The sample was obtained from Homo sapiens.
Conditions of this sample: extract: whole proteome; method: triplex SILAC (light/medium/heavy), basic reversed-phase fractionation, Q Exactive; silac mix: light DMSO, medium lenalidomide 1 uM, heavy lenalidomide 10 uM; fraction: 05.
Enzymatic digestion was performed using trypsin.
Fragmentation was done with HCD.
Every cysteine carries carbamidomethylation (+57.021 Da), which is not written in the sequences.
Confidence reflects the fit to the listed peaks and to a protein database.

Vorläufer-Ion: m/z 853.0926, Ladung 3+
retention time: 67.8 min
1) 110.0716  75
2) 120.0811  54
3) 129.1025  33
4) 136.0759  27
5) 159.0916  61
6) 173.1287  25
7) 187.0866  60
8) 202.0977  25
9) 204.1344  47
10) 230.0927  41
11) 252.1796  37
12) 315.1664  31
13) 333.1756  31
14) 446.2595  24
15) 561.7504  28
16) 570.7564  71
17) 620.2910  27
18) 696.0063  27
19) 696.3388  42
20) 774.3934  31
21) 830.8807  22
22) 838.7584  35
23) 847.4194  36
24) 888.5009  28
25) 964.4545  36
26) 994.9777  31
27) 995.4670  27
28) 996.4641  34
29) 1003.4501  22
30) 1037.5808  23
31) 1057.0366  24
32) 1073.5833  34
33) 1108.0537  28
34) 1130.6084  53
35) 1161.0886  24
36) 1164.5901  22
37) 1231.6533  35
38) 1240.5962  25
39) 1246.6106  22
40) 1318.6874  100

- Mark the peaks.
  110.0716 [imm H] | 129.1025 [y1-H2O] | 159.0916 [imm W] | 202.0977 [a1] | 204.1344 [y2] | 230.0927 [b1] | 315.1664 [y3-H2O] | 333.1756 [y3] | 446.2595 [y4] | 561.7504 [b9-H2O++] | 570.7564 [b9++] | 620.2910 [b10++] | 847.4194 [prec-NH3+++] | 888.5009 [y8] | 1003.4501 [b8] | 1057.0366 [y21++] | 1073.5833 [y11] | 1130.6084 [y12] | 1164.5901 [y23++] | 1231.6533 [y13] | 1318.6874 [y14]

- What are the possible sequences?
  [Carbamyl]-WNTEDKVSHVSTGGGASLELLEGK (confident)